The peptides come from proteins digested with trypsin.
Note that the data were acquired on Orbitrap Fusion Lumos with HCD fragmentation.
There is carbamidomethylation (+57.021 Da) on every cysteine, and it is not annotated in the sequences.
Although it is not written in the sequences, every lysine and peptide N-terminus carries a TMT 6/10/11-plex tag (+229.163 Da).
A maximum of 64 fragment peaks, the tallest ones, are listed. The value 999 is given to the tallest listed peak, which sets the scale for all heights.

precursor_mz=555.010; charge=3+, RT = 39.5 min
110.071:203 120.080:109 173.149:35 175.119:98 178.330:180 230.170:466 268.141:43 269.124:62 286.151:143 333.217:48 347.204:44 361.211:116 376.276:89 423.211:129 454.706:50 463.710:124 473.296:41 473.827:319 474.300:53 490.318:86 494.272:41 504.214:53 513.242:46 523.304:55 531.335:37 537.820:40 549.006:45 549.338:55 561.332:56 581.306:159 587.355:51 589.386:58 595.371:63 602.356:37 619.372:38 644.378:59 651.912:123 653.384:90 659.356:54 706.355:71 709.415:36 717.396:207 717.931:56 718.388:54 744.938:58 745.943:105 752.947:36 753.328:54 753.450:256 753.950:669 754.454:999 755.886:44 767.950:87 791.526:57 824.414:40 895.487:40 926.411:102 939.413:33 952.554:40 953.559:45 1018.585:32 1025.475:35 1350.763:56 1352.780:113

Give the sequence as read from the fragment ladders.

The precursor sits at m/z 555.010 with charge 3+, so the neutral mass is 1662.008 Da.

The y-ion series, read from the C-terminus, with a start of 19.018 (water plus a proton):
y1 376.276: +357.258 = K(+229.16)
y2 490.318: +114.042 = N
y3 589.386: +99.068 = V
From the last y ion to the whole peptide (MH+): 1073.63 = a gap, left open

b series, reading in from the N-terminus, initial value a proton (1.007):
b1 361.211: +360.204 = M with the terminal +229.16
b2 474.300: +113.089 = L/I
b3 602.356: +128.056 = Q

The complement of y 589.386 lies 472.28 from b 602.356: a mass that would fit D + K(+229.16)

Together the steps give MLQ[472.28]VNK, with each open stretch written as its mass. I and L are not distinguished.

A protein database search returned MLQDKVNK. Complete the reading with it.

Gap 472.28 -> DK[TMT6plex] (472.285)
Its calculated mass is 1662.011 Da, and the precursor gives 1662.008.

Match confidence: high
Matched peaks: intact tag 230.170, y(4)²⁺ 473.827, y(7)²⁺ 651.912, b(1) 361.211, y(1) 376.276, y(2) 490.318, y(6)²⁺ 595.371, b(7)²⁺ 644.378, y(3) 589.386, precursor-NH3³⁺ 549.338, b(2) 474.300, b(6)²⁺ 587.355, a(1) 333.217, precursor-H2O³⁺ 549.006, y(2)-NH3 473.296, b(5)²⁺ 537.820, y(5)²⁺ 531.335, b(3) 602.356